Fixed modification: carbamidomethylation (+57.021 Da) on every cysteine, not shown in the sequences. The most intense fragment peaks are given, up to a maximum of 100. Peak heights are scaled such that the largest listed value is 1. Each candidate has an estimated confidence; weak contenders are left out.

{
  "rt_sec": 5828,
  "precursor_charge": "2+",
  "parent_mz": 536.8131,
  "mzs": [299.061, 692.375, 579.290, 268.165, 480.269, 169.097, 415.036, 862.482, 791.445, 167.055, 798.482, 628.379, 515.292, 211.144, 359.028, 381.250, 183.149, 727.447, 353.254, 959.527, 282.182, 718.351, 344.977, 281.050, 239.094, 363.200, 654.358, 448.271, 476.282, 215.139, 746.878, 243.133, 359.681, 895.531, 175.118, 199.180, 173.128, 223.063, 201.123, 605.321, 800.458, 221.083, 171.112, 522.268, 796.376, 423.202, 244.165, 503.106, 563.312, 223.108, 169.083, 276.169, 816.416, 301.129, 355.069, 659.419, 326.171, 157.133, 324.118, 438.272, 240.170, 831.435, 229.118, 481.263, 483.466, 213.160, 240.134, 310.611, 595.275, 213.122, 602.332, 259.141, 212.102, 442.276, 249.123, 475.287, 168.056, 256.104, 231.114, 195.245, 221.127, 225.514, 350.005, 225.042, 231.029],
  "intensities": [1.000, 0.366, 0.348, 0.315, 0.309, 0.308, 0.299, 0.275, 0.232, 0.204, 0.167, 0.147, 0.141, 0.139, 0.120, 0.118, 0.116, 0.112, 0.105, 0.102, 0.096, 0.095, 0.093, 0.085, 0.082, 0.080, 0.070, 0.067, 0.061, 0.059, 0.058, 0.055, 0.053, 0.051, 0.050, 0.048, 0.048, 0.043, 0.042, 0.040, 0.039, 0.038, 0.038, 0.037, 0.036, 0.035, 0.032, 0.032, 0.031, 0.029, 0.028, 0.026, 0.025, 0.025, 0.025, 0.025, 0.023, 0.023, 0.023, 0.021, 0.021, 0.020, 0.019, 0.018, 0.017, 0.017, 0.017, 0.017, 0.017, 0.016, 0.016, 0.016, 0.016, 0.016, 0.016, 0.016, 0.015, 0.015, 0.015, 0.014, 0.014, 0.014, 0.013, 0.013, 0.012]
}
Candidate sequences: {"IPAVLGVM(+15.99)TR": "high, 99%"}
Elemental formula: C47H85N13O13S; Monoisotopic mass: 1071.6111 Da; Share of listed intensity explained: 47%; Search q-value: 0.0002; Protein: Ferredoxin oxidoreductase alpha subunit (forA2, O67229); Taxon: Aquifex aeolicus; Neutral mass: 1071.612 Da; Stretches of unproven order: none
Fragment matches: 175.118 [y1], 183.149 [a2], 211.144 [b2], 259.141 [y2-NH3], 268.165 [internal PAV], 276.169 [y2], 282.182 [b3], 353.254 [a4], 381.250 [b4], 423.202 [y3], 438.272 [internal PAVLG], 448.271 [y9-CH4SO++], 480.269 [y9++], 515.292 [y5-CH4SO], 522.268 [y4], 579.290 [y5], 628.379 [y6-CH4SO], 692.375 [y6], 727.447 [y7-CH4SO], 791.445 [y7], 798.482 [y8-CH4SO], 862.482 [y8], 895.531 [y9-CH4SO], 959.527 [y9]

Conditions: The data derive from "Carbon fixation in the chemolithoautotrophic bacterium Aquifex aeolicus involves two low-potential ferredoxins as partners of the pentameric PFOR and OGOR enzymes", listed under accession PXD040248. Derived from Aquifex aeolicus. Cells lysed, total soluble and membrane proteins solubilised in 5% SDS, trypsin digested on S-Trap micro columns; nano-LC C18 (EASY-spray) on Q Exactive Plus, top-10 data-dependent acquisition, Proteome Discoverer/Sequest search. Recorded for this sample: strain: VF5; material: cells; medium: SME mineral medium with H2/CO2 and thiosulfate; time: late exponential phase; extract: soluble fraction. Proteins were proteolysed with trypsin. The fragmentation method was HCD.